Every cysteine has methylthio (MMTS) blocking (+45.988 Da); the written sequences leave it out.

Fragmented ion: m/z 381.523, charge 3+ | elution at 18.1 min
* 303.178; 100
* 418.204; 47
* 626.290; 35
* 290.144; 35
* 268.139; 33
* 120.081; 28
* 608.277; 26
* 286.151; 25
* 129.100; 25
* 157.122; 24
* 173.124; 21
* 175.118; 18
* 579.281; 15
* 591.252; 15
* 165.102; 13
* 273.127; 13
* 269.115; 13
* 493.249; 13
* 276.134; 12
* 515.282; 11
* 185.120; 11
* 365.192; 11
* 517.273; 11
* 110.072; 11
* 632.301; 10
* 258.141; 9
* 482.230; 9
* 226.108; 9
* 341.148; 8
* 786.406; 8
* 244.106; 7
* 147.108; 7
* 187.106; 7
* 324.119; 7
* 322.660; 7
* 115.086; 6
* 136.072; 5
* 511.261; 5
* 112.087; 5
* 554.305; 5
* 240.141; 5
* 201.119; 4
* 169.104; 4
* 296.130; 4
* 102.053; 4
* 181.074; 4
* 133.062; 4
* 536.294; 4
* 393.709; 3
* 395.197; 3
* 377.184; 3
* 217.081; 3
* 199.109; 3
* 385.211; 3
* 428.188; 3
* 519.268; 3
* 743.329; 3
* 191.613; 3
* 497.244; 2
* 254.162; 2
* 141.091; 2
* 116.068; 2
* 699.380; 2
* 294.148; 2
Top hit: ERPQDVDQR
P(correct): 99%
Chemical formula: C45H75N17O18
Cleavages seen: 6 of 8
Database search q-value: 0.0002
From protein: RAC-alpha serine/threonine-protein kinase (AKT1, A0A8V0Z0D0)
Protein positions: 78-86
Measured neutral mass: 1141.547 Da
Stretches of unproven order: E1-R2, P3-Q4
Labelled peaks: 102.053 [a1] | 112.087 [R-NH3 immonium] | 175.118 [y1] | 254.162 [RP internal] | 268.139 [b2-H2O] | 286.151 [b2] | 303.178 [y2] | 341.148 [PQD internal] | 365.192 [b3-H2O] | 418.204 [y3] | 493.249 [b4-H2O] | 497.244 [RPQD internal] | 511.261 [b4] | 517.273 [y4] | 608.277 [b5-H2O] | 626.290 [b5] | 632.301 [y5] | 743.329 [y6-NH3]

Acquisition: The specimen is from Gallus gallus. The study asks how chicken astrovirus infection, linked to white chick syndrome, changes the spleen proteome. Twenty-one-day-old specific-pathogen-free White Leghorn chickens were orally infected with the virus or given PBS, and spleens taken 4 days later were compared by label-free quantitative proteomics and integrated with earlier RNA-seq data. The sample: strain: specific-pathogen-free White Leghorn; material: spleen; time: 4 days post-infection. Cleaved with trypsin. Data were collected on Q Exactive.